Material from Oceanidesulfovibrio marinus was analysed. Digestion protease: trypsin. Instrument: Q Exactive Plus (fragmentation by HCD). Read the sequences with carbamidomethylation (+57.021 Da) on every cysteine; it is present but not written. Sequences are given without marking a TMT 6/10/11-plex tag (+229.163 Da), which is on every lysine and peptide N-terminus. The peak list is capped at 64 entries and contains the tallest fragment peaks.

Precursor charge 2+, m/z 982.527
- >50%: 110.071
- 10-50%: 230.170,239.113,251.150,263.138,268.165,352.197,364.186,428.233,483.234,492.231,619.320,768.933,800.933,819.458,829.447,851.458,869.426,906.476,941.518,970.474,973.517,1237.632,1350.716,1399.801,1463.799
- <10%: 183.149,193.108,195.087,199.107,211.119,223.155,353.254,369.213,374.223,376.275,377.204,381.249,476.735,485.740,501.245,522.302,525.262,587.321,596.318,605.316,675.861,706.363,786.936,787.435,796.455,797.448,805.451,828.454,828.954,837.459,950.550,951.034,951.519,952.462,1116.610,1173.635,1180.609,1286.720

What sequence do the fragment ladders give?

The precursor sits at m/z 982.527 with charge 2+, so the neutral mass is 1963.039 Da.

Take water plus a proton (19.018) as the start and read the y series from the C-terminus:
y2 263.138: +244.120 = a gap that may be F + P, or L/I + M (this step gives no order)
y3 364.186: +101.048 = T
y4 501.245: +137.059 = H
From the end of the y ladder to the whole peptide (MH+): 1462.80 = unidentified residues

Reading the b ions from the N-terminus, with a proton (1.007) as the start:
b1 377.204: +376.197 = M(+15.99) with the terminal +229.16
b2 492.231: +115.027 = D
b3 605.316: +113.085 = L/I
b4 706.363: +101.047 = T
b5 869.426: +163.063 = Y
b6 970.474: +101.048 = T
b8 1180.609: +210.135 = a gap that may be L/I + P (this step gives no order)
b9 1237.632: +57.023 = G
b10 1350.716: +113.084 = L/I
b11 1463.799: +113.083 = L/I

Together the steps give M[+15.9949]DLTYT[210.135]GLLHT[244.120], with each open stretch written as its mass. I and L are not distinguished.

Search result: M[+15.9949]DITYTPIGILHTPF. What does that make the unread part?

The gap of 210.135 is PI, calculated 210.137.
The gap of 244.120 is PF, calculated 244.121.
Its calculated mass is 1963.033 Da, and the precursor gives 1963.039.

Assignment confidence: confident
Peaks accounted for:
| m/z | ion |
|---|---|
| 263.138 | y2 +PF |
| 364.186 | y3 +T |
| 501.245 | y4 +H |
| 377.204 | b1 +M[+15.9949] |
| 492.231 | b2 +D |
| 605.316 | b3 +I |
| 706.363 | b4 +T |
| 869.426 | b5 +Y |
| 970.474 | b6 +T |
| 1180.609 | b8 +PI |
| 1237.632 | b9 +G |
| 1350.716 | b10 +I |
| 1463.799 | b11 +L |
| 800.933 | b12 2+ +H |
| 851.458 | b13 2+ +T |
| 483.234 | y4-H2O |
| 596.318 | y5-H2O |
| 428.233 | b2-CH4SO |
| 906.476 | b6-CH4SO |
| 952.462 | b6-H2O |
| 1116.610 | b8-CH4SO |
| 1173.635 | b9-CH4SO |
| 1286.720 | b10-CH4SO |
| 1399.801 | b11-CH4SO |
| 973.517 | precursor-H2O 2+ |
| 199.107 | internal-TP |
| 211.119 | internal-HT-CO |
| 223.155 | internal-LH-CO |
| 239.113 | internal-HT |
| 251.150 | internal-LH |
| 268.165 | internal-PIG |
| 352.197 | internal-LHT |
| 369.213 | internal-TPIG |
| 381.249 | internal-PIGI |
| 110.071 | imm. H |
| 230.170 | cleaved tag |